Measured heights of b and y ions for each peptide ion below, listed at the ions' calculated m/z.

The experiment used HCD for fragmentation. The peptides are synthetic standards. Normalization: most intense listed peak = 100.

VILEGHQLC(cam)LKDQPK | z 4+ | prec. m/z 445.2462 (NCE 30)
147.113 89 y1
213.160 37 b2
244.166 100 y2
372.224 24 y3
422.892 24 y10+++
441.899 43 y11+++
444.734 28 y7++
445.758 21 b8++
484.914 15 y12+++
487.251 46 y4
522.608 39 y13+++
615.346 35 y5
633.835 42 y10++
662.346 93 y11++
726.867 60 y12++
728.430 20 y6
783.409 29 y13++
888.461 28 y7

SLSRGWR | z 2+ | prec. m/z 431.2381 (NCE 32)
175.119 100 y1
201.123 93 b2
287.664 9 y4++
288.155 7 b3
331.180 25 y5++
361.198 10 y2
387.722 12 y6++
418.220 79 y3
444.257 18 b4
501.278 21 b5
574.321 3 y4
661.353 12 y5
687.357 37 b6

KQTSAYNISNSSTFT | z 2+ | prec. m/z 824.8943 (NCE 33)
120.066 12 y1
257.161 12 b2
267.134 100 y2
358.208 16 b3
368.182 8 y3
397.196 19 b7++
445.241 12 b4
453.738 13 b8++
455.214 3 y4
497.254 13 b9++
516.278 28 b5
542.246 2 y5
554.275 8 b10++
597.791 41 b11++
679.341 37 b6
793.384 53 b7
906.468 56 b8
993.500 19 b9
1107.543 12 b10
1194.575 9 b11
1281.607 4 b12
1382.655 4 b13